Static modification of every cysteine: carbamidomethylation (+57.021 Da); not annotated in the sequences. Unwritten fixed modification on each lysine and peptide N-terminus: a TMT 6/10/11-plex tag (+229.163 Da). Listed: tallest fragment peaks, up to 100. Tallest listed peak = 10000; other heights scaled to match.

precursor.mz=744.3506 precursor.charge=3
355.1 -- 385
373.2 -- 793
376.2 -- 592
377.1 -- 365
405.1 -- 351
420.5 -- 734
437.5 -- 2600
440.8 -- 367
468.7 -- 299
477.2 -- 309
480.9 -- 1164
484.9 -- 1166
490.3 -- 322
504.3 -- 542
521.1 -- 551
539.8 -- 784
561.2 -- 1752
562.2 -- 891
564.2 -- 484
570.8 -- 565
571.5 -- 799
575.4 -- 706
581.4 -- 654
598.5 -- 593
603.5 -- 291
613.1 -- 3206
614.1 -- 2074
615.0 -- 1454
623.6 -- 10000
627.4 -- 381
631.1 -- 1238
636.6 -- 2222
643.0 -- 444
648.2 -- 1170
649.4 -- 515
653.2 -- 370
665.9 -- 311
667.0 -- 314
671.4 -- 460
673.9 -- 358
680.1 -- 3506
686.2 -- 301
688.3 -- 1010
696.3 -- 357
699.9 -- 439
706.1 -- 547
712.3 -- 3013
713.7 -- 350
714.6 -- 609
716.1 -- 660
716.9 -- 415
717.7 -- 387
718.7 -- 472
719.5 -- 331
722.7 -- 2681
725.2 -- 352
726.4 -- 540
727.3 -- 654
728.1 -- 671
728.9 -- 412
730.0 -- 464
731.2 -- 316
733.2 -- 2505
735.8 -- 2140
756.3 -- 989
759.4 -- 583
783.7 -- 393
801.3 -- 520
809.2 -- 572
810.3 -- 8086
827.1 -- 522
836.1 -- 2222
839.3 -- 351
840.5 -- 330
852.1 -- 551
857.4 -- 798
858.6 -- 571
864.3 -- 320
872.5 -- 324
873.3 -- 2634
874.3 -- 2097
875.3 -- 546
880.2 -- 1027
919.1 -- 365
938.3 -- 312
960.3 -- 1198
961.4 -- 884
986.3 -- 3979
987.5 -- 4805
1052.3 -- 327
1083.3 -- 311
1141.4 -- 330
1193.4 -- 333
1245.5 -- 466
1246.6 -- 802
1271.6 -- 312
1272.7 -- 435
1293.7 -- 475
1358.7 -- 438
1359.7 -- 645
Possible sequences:
1. YSYLTEPGMSPQSPCER | 99%
Molecular formula: C93[13C]4H148N23[15N]O32S2; Calculated mass: 2230.0237 Da; Mass error: +2.8 ppm; Cleavages seen: 7 of 16; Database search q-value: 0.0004; Stretches of unproven order: Y1-L4, P7-M9, P11-Q12, P14-R17
Peaks accounted for:
ion	m/z
y4	561.2
y5	648.2
y7	873.3
y7^2	437.5
y8	960.3
y8^2	480.9
y11	1245.5
y11^2	623.6
y12^2	688.3
b4	756.3
b5	857.4
b6	986.3
b9	1271.6
b9^2	636.6
b10	1358.7
b10^2	680.1
b13^2	836.1
y5-NH3	631.1
y5 13C	649.4
y8 13C	961.4

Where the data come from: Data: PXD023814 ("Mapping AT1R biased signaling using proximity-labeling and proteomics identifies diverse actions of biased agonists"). The sample analysed here came from Homo sapiens. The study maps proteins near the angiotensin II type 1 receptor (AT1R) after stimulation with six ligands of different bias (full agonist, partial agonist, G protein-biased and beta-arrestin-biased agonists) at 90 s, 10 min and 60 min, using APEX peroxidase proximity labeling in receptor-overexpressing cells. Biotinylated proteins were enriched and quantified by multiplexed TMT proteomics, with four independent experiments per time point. Sample conditions: material: cells (streptavidin-enriched proximity-labeled proteins); genotype: doxycycline-inducible AT1R-APEX overexpression; extract: biotin-streptavidin enrichment; method: TMT multiplexed labeling, Orbitrap. Peptides were produced with trypsin as the protease. Peptides were fragmented with CID. The fragment scans are low resolution (about ±0.5 m/z).